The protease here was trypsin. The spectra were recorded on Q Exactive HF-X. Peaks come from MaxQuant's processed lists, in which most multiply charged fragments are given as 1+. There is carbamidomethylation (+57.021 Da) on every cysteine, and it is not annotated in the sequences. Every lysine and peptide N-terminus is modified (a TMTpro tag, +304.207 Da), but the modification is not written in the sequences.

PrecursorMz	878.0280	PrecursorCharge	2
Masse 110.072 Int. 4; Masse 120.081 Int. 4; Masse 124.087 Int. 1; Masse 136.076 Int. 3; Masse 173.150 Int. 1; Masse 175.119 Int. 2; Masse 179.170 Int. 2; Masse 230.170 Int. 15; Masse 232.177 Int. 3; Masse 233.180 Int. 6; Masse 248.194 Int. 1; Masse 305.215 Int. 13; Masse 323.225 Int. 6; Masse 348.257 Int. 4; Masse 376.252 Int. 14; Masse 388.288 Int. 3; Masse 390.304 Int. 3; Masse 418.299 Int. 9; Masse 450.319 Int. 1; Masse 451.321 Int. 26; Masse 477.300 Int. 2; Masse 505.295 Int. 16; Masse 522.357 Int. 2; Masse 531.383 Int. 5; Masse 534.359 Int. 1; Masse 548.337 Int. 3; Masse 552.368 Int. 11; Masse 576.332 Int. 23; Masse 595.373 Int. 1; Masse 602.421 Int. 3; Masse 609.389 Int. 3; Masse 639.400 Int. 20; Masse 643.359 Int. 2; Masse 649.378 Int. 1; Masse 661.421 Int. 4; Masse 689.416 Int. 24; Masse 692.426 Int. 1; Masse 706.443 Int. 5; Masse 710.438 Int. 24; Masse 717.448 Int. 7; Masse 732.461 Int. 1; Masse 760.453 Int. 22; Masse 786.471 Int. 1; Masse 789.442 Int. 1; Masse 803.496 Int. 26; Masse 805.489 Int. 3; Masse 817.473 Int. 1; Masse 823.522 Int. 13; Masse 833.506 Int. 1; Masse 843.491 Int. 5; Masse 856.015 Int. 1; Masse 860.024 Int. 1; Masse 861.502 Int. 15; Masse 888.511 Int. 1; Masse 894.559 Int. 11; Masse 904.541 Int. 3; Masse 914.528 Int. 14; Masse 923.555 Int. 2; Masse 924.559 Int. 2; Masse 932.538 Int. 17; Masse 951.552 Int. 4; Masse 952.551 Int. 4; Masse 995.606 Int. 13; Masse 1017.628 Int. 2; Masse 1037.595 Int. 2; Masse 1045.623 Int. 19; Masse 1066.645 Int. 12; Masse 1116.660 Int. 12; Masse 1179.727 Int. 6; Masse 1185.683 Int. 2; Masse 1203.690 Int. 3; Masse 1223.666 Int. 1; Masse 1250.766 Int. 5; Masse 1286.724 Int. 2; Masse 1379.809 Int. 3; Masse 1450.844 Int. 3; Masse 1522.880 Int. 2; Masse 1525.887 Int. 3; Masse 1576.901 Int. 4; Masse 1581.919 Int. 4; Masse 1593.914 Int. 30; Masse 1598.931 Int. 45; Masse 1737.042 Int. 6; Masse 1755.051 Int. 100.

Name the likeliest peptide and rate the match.
AEALATAIASTK - very high, 99%

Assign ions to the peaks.
intact tag 305.215, a1 348.257, b1 376.252, y1 451.321, a2 477.300, b2 505.295, y2-H2O 534.359, a3 548.337, y2 552.368, b3 576.332, y3 639.400, a4 661.421, b4 689.416, y4-H2O 692.426, y4 710.438, a5 732.461, b5 760.453, y5 823.522, a6 833.506, b6-H2O 843.491, b6 861.502, y6 894.559, a7 904.541, b7-H2O 914.528, b7 932.538, y7 995.606, a8 1017.628, b8 1045.623, y8 1066.645, b9 1116.660, y9 1179.727, b10-H2O 1185.683, b10 1203.690, y10 1250.766, b11-H2O 1286.724, y11 1379.809, precursor 1755.051

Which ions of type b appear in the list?
b1, b2, b3, b4, b5, b6, b7, b8, b9 and b10.

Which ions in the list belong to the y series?
y1, y2, y3, y4, y5, y6, y7, y8, y9, y10 and y11.

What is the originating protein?
Armadillo repeat-containing protein 1 (ARMC1, A0A9F2NW12), residues 190 to 201.

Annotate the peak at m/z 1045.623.
The peak at m/z 1045.623 is b8: the first 8 residues (AEALATAI), charge 1+.